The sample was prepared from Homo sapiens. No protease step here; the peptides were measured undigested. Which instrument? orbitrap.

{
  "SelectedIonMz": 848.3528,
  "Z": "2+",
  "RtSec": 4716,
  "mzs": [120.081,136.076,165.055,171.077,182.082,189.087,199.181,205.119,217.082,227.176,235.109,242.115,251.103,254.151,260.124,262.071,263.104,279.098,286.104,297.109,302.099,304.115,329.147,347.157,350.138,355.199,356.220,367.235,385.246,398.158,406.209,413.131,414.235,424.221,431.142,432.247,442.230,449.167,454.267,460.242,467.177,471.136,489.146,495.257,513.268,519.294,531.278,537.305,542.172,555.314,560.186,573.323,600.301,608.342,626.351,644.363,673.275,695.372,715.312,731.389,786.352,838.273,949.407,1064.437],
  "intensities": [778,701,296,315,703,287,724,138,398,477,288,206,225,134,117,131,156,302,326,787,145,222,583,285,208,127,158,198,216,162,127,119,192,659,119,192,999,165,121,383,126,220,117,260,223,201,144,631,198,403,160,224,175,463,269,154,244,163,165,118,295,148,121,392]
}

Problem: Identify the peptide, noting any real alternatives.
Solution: IIEEDDAYDFSTDY
Estimated probability: 99%
Lower-ranked matches: none

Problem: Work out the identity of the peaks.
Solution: 120.081 -> imm. F; 136.076 -> imm. Y; 182.082 -> y1; 199.181 -> a2; 227.176 -> b2; 279.098 -> y2-H2O; 286.104 -> internal STD-H2O; 297.109 -> y2; 302.099 -> internal DDA; 304.115 -> internal STD; 350.138 -> internal DAY; 356.220 -> b3; 398.158 -> y3; 431.142 -> internal EDDA; 467.177 -> y4-H2O; 489.146 -> internal EEDD; 715.312 -> b6; 786.352 -> b7; 949.407 -> b8; 1064.437 -> b9

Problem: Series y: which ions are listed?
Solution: y1, y2 and y3.

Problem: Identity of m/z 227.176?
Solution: For m/z 227.176, the assignment is b2: the first 2 residues (II), charge 1+.